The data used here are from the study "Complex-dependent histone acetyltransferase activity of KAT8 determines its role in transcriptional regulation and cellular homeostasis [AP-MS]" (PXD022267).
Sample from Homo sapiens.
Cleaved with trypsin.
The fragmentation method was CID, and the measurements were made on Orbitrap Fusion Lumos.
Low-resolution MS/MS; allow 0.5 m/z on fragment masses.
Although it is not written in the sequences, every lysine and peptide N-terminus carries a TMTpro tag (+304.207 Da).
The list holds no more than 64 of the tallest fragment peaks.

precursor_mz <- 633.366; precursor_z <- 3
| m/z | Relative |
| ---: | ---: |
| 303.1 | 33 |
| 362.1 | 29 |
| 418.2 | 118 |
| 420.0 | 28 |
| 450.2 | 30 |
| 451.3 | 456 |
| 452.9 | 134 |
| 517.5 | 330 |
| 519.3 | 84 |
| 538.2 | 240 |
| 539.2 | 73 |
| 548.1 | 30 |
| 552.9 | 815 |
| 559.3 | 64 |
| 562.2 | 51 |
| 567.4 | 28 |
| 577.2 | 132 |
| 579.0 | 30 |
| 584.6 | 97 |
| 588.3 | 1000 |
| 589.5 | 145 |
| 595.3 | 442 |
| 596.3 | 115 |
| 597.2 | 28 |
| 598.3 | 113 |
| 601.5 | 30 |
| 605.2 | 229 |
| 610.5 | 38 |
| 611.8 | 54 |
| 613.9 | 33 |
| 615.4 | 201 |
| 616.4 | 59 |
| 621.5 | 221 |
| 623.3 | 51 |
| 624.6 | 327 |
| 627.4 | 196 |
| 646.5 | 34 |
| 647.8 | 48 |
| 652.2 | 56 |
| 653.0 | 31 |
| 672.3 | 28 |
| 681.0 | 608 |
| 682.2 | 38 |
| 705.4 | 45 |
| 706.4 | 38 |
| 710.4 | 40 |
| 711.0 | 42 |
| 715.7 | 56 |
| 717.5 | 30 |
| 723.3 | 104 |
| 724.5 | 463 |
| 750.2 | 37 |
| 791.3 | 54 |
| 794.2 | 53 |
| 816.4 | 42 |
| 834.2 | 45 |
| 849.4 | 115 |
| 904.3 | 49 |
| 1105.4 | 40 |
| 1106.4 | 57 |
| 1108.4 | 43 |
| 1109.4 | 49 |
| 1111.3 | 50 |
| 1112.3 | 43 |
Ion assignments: y1 451.3, y2 538.2, y3 595.3, y4 723.3, y5 794.2, b3 562.2, b6 791.3, b7 2+ 452.9, b8 2+ 517.5, b9 2+ 552.9, b10 2+ 588.3, b12 2+ 681.0, b13 2+ 724.5, y3-H2O 577.2, y4-H2O 705.4, parent-H2O 3+ 627.4, y2 M+1 539.2, y3 M+1 596.3
Best candidate: SVATGALEAAQGSK, probability 99%
Monoisotopic mass: 1897.0766 Da
Share of listed intensity explained: 63%
Bond coverage: 9 of 13
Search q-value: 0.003
Source protein: Host cell factor 1 (HCFC1, P51610)
Residues: 1150-1163
Taxon: Homo sapiens
Measured neutral mass: 1897.076 Da
Order taken from the database: S1-A3, T4-A6